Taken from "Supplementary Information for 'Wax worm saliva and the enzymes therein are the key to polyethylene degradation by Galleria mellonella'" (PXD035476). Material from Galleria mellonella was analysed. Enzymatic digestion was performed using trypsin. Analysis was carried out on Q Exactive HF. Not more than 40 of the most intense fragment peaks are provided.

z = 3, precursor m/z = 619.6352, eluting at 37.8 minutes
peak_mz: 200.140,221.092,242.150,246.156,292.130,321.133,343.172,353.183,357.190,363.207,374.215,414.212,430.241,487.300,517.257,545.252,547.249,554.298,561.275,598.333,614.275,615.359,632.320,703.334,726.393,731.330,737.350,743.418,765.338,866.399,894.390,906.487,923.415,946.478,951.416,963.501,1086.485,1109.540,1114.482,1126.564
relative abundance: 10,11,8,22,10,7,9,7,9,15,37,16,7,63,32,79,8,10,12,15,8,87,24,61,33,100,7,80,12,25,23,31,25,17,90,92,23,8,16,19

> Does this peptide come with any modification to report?
No modifications to list.

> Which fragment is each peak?
731.330 [b6] | 963.501 [y8] | 951.416 [b8] | 615.359 [y5] | 743.418 [y6] | 545.252 [b5] | 487.300 [y4] | 703.334 [a6] | 374.215 [y3] | 726.393 [y6-NH3] | 517.257 [a5] | 906.487 [y7] | 923.415 [a8] | 866.399 [a7] | 894.390 [b7] | 1086.485 [a9] | 246.156 [y2] | 1126.564 [y9] | 946.478 [y8-NH3] | 414.212 [b4] | 1114.482 [b9] | 598.333 [y5-NH3] | 221.092 [internal-YG] | 292.130 [internal-YQ] | 343.172 [b3] | 357.190 [y3-NH3] | 242.150 [internal-QL] | 1109.540 [y9-NH3]

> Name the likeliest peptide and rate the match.
- RGEAMWYGYQQLQAR: 0.99

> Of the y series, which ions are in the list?
y2, y3, y4, y5, y6, y7, y8 and y9.

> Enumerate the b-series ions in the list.
b3, b4, b5, b6, b7, b8 and b9.

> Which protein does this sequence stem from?
Basic juvenile hormone-suppressible protein 1 (LOC113509921, A0A6J1WF64), residues 268 to 282.

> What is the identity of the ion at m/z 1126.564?
For m/z 1126.564, the assignment is y9: the last 9 residues (YGYQQLQAR), charge 1+.